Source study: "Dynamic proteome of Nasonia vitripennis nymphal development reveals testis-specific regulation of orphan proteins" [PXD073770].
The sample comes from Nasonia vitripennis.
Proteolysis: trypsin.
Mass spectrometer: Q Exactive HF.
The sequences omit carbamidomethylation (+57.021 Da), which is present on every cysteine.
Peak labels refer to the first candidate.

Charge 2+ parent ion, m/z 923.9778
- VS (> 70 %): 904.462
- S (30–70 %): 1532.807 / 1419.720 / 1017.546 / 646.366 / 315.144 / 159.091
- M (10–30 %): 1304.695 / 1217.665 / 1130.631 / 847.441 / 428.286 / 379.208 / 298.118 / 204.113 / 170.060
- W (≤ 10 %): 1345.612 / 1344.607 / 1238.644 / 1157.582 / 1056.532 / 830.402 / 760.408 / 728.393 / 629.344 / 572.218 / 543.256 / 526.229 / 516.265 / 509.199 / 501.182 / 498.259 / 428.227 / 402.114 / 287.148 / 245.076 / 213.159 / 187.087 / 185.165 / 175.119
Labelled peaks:
ion	m/z
y1 +R	175.119
y3 +GF	379.208
y6 +PGL	646.366
y7 +N	760.408
y8 +S	847.441
y9 +G	904.462
y10 +I	1017.546
y11 +L	1130.631
y12 +S	1217.665
y13 +S	1304.695
y14 +D	1419.720
y15 +L	1532.807
b2 +WQ	315.144
b3 +L	428.227
b4 +D	543.256
b7 +SSL	830.402
y6-NH3	629.344
b2-NH3	298.118
b4-NH3	526.229
a2	287.148
imm W	159.091
Candidate sequences:
#1 WQLDSSLIGSNPGLGFR	99%
Mods: none; Bonds covered: 12 of 16; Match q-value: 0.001; From protein: Sodium/potassium-transporting ATPase subunit beta-2 (100120521, A0A7M7G561); Location: 77-93; Organism: Nasonia vitripennis; Precursor neutral mass: 1845.941 Da